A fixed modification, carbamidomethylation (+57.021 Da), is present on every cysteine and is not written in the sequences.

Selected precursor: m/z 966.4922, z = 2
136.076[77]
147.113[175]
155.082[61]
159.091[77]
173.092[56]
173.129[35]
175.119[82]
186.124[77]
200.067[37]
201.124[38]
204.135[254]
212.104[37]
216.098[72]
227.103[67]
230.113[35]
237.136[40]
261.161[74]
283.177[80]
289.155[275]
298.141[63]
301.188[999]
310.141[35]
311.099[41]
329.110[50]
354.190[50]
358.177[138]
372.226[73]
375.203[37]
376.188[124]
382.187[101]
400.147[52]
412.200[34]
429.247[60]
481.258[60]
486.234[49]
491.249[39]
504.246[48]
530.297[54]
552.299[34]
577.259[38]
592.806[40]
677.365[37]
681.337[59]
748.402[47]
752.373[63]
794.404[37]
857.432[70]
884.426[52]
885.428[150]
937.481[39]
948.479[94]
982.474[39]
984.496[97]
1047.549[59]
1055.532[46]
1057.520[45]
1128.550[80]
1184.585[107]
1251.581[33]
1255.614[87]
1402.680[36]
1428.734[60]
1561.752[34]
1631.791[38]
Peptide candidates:
#1 [+27.9949]-FLSQPFHVAEAFTGAPGK [probable, 85%]
Modified residues: formylation on the N-terminus
Chemical formula: C91H130N22O25
Precursor error: +6.3 ppm
Bond coverage: 15 of 17
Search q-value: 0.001
Species: Nitrospira moscoviensis
Labelled peaks:
ion	m/z
y1	147.113
int PG	155.082
int LS-CO	173.129
y2-H2O	186.124
int LS	201.124
y2	204.135
int TGA-H2O	212.104
int SQ	216.098
int TGA	230.113
int HV	237.136
a2	261.161
y3-H2O	283.177
b2	289.155
y3	301.188
b3-H2O	358.177
y4	372.226
b3	376.188
int PFH	382.187
y5	429.247
int PFHV	481.258
b4-H2O	486.234
b4	504.246
y6	530.297
y12²⁺	592.806
y7	677.365
int PFHVAE	681.337
y8	748.402
b13²⁺	752.373
a7	857.432
b17-H2O²⁺	884.426
b7	885.428
y10	948.479
b8	984.496
y11	1047.549
b9	1055.532
b10	1184.585
b11	1255.614
b12	1402.680
y14	1428.734
b15	1631.791

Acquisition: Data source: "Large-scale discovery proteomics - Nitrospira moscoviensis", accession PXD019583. Sample source (organism): Nitrospira moscoviensis. Sample details: strain: M-1; genome: NZ_CP011801.1; material: cells; medium: NOB mineral salts medium with nitrite; setting: membrane bioreactor, steady state; extract: membrane protein fraction (DDM solubilised). Enzyme: trypsin. Instrument | Q Exactive.